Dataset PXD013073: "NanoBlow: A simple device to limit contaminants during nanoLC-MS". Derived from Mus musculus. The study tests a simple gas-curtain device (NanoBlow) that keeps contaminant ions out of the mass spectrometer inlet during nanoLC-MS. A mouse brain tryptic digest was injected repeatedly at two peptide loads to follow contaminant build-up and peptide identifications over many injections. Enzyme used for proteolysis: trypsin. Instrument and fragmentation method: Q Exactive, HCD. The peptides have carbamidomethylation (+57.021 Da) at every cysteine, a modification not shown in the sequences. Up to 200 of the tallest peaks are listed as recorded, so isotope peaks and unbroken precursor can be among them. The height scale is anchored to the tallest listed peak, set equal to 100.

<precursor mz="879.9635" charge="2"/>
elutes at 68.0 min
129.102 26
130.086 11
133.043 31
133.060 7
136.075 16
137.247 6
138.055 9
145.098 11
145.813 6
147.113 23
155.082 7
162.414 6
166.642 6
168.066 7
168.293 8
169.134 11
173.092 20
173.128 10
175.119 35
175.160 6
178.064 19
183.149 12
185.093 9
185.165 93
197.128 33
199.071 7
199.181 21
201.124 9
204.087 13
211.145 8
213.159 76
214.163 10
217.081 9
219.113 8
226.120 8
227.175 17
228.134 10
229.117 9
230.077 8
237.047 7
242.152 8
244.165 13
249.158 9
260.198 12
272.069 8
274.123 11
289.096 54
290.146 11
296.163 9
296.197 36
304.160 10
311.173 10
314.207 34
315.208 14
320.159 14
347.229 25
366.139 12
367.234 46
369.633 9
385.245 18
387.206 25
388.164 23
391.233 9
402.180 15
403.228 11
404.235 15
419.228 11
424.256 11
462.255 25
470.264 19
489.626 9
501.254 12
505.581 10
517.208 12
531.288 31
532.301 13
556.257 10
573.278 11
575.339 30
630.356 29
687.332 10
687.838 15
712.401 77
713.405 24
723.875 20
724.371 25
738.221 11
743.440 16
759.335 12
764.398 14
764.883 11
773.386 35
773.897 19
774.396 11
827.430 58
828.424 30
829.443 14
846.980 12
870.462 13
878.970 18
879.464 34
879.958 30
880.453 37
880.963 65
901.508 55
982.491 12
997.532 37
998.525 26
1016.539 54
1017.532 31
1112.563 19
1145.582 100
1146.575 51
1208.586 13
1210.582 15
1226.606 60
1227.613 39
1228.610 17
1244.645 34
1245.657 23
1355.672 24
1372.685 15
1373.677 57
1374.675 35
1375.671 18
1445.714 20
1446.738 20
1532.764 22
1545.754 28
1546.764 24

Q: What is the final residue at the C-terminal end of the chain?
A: Arginine, written R.

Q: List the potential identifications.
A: ILCQVEDGTIVQLDR [0.99]

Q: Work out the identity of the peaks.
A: 133.04 imm C(cam); 175.12 y1; 199.18 a2; 227.18 b2; 290.15 y2; 296.20 internal TIV-H2O; 314.21 internal TIV; 315.21 internal TIV isotope; 387.21 b3; 388.16 internal CQV; 402.18 internal LCQ; 403.23 y3; 517.21 internal CQVE; 531.29 y4; 630.36 y5; 743.44 y6; 879.96 prec²⁺; 880.45 prec²⁺ isotope; 901.51 y8; 1016.54 y9; 1145.58 y10; 1244.65 y11; 1245.66 y11 isotope; 1355.67 y12-NH3

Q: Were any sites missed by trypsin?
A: No missed sites.

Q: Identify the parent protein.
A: Diacylglycerol kinase iota (Dgki, D3YWQ0), residues 480 to 494.

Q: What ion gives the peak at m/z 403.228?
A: m/z 403.228 = y3; the last 3 residues (LDR), charge 1+.

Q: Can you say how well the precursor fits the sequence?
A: Calculated m/z 879.9564 implies an error of +8.1 ppm.